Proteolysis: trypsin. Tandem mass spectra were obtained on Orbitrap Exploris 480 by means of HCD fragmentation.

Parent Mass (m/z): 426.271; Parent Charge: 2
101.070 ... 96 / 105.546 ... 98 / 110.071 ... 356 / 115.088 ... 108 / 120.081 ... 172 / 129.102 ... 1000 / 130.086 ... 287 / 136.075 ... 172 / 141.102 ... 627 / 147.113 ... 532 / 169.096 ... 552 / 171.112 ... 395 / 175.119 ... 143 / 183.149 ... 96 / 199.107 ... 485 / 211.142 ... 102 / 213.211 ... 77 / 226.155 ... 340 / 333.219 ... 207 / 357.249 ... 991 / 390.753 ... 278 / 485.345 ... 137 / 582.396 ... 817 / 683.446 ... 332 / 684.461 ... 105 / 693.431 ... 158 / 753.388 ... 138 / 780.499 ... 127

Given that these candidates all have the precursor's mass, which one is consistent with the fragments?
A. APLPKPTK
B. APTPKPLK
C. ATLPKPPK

Candidate B.

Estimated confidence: 99%
Ion assignments:
y1+ 147.113
y3+ 357.249
y4+ 485.345
y5+ 582.396
y6+ 683.446
y7+ 780.499
y7++ 390.753
b2+ 169.096
y1-H2O+ 129.102
y1-NH3+ 130.086
y6-H2O++ 333.219
a2+ 141.102
internal PT-CO 171.112
internal PL-CO 183.149
internal PT 199.107
internal PL 211.142
internal PK 226.155